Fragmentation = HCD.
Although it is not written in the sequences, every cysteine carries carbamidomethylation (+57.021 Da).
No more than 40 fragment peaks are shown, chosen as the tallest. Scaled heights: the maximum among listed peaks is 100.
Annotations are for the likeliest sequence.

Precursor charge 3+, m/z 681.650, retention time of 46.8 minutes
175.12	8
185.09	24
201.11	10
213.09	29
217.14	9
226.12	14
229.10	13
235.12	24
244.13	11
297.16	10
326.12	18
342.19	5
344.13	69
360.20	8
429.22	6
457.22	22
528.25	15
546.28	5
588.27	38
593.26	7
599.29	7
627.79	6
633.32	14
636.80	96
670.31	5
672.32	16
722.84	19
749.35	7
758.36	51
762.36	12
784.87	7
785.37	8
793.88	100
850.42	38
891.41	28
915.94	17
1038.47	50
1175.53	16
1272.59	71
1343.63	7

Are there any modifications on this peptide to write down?
Yes. What should be reported: deamidation on N1.

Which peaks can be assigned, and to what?
175.12 [y1], 185.09 [a2], 201.11 [int. PM-CO], 213.09 [b2], 226.12 [int. AAT-H2O], 229.10 [int. PM], 235.12 [int. PH], 244.13 [int. AAT], 326.12 [b3-H2O], 342.19 [int. PML], 344.13 [b3], 360.20 [y3], 429.22 [a4], 457.22 [b4], 528.25 [b5], 546.28 [y4], 588.27 [y9²⁺], 599.29 [b6], 627.79 [y10-H2O²⁺], 633.32 [y5], 636.80 [y10²⁺], 672.32 [y11²⁺], 722.84 [y12²⁺], 749.35 [y13-H2O²⁺], 758.36 [y13²⁺], 762.36 [y6], 784.87 [y14-H2O²⁺], 785.37 [y14-NH3²⁺], 793.88 [y14²⁺], 850.42 [y15²⁺], 891.41 [y7], 915.94 [y16²⁺], 1038.47 [y8], 1175.53 [y9], 1272.59 [y10], 1343.63 [y11]

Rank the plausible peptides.
N[Deamidated]PMLAATAPHFEESWGQR, good, 90%

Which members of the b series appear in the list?
b2, b3, b4, b5 and b6.

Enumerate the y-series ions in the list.
y1, y3, y4, y5, y6, y7, y8, y9, y10, y11, y12, y13, y14, y15 and y16.